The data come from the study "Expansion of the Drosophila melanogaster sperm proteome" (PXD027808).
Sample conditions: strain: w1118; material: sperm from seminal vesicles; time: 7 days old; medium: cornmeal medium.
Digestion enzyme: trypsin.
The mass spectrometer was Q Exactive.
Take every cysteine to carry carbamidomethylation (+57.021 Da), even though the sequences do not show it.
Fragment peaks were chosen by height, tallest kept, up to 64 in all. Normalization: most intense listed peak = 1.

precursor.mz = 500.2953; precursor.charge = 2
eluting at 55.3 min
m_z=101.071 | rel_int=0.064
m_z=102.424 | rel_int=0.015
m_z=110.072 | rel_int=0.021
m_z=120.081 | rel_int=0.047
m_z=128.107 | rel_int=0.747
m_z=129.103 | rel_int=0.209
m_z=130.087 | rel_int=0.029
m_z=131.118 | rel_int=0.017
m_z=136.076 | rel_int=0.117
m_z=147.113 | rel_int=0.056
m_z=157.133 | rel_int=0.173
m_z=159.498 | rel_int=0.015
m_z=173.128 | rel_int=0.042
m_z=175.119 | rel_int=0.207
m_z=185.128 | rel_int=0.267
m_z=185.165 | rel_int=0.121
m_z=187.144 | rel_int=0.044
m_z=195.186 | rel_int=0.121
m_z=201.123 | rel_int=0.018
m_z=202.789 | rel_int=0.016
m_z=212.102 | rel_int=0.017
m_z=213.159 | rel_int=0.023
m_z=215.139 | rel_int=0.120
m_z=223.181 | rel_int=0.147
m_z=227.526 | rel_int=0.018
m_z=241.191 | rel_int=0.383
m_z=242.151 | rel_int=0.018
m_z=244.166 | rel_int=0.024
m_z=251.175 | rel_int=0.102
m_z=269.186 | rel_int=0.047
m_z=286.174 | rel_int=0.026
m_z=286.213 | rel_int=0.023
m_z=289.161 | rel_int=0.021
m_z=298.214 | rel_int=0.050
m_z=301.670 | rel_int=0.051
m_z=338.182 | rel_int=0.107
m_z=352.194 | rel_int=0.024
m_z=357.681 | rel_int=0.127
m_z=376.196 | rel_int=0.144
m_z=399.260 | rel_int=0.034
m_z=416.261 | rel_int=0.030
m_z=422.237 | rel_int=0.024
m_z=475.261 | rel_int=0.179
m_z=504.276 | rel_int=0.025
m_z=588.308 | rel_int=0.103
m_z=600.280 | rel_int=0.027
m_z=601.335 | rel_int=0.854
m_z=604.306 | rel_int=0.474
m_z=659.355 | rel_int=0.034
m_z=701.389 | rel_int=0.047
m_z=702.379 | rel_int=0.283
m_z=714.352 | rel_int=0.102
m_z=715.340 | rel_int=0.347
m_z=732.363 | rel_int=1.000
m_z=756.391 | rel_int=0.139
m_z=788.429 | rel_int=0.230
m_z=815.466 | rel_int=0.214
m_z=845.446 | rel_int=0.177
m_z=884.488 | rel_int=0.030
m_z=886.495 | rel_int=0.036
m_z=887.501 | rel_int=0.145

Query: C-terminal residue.
That is arginine (R).

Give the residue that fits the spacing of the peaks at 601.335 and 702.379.
The two peaks differ by 101.044; this matches threonine (T), residue mass 101.048.

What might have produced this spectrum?
1. LAITPLTDR: 99%

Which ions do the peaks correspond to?
- a2, 157.133
- y1, 175.119
- b2, 185.128
- int(AIT), 286.174
- b3, 298.214
- b4, 399.260
- y4, 504.276
- y5, 601.335
- y6, 702.379
- y7, 815.466
- y8, 886.495

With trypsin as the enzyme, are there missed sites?
No site was missed.